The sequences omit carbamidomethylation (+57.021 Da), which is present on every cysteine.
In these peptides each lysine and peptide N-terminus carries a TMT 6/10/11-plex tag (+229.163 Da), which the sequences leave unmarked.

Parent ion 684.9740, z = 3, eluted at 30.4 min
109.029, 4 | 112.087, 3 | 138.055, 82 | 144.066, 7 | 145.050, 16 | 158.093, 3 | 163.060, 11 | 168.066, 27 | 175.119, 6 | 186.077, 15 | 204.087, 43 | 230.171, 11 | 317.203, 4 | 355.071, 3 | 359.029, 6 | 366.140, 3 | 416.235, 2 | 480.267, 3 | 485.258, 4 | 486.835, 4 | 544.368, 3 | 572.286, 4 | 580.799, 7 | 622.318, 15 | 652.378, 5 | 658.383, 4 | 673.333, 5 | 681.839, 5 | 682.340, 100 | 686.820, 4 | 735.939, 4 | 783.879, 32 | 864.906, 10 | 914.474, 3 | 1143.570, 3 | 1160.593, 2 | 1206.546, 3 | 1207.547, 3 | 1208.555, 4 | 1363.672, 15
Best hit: SYFN(+892.32)TSGR
Confidence: 90%
Modified residues: an N-glycan of composition HexNAc2Hex3 on N4
Molecular formula: C82[13C]4H134N15[15N]O41
Calculated monoisotopic mass: 2051.8997 Da
Precursor mass error: +0.2 ppm
Source protein: Tripeptidyl-peptidase 1 (TPP1, A0A669D741)
Organism: Oreochromis niloticus
Precursor neutral mass: 2051.900 Da
Interpreted peaks: Y1²⁺ = 682.340; HexNAc fragment = 138.055; HexNAc = 204.087; Y2²⁺ = 783.879; HexNAc-2H2O = 168.066; Y1 = 1363.672; HexNAc-H2O = 186.077; whole tag = 230.171; Y3²⁺ = 864.906; Y0²⁺ = 580.799; HexNAc fragment = 144.066; y1 = 175.119; b1 = 317.203; b2 = 480.267; imm(R-NH3) = 112.087; HexHexNAc = 366.140; y1-NH3 = 158.093; Y0 = 1160.593

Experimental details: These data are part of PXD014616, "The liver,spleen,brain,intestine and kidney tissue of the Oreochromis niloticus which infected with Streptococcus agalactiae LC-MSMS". The sample material stems from Oreochromis niloticus niloticus. The sample: fraction: 5. Proteins were proteolysed with trypsin. Which instrument and fragmentation? Q Exactive and HCD.